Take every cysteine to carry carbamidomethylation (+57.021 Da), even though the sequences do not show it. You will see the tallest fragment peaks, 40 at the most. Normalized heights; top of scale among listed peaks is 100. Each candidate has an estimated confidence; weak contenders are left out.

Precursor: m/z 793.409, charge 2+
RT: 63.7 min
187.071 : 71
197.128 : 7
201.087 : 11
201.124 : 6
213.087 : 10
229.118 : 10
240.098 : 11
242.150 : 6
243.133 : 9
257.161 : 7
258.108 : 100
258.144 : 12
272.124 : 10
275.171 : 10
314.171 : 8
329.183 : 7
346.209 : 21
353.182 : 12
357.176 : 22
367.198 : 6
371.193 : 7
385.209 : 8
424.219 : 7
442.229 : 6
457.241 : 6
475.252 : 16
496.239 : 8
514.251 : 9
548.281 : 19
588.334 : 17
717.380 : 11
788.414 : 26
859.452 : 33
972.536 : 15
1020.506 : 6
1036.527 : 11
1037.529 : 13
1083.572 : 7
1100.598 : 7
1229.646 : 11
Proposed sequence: DAAVEQLAAELEAQK
Reliability: very strong, 99%
Formula: C67H112N18O26
Share of listed intensity explained: 84%
Cleavages seen: 12 of 14
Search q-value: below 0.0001
Protein: Flagellar attachment zone protein 1 conserved domain-containing protein (LMXM_33_2530, E9B544)
Order not fixed by the main ion series: D1-A2, Q14-K15
Peak identities: 187.071 b2 | 201.087 internal AE | 201.124 internal VE-CO | 229.118 internal VE | 240.098 b3-H2O | 242.150 internal QL | 243.133 internal EL | 257.161 y2-H2O | 258.108 b3 | 258.144 y2-NH3 | 272.124 internal AAE | 275.171 y2 | 314.171 internal AEL | 329.183 y3-NH3 | 346.209 y3 | 353.182 internal EQL-H2O | 357.176 b4 | 371.193 internal EQL | 385.209 internal LAAE | 442.229 internal EQLA | 457.241 y4-H2O | 475.252 y4 | 588.334 y5 | 717.380 y6 | 788.414 y7 | 859.452 y8 | 972.536 y9 | 1083.572 y10-NH3 | 1100.598 y10 | 1229.646 y11

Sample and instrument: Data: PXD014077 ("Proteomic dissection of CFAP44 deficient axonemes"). Sample origin: Leishmania mexicana MHOM/GT/2001/U1103. Proteolysis was carried out with trypsin. The mass spectrometer used was Q Exactive, with HCD as the fragmentation method.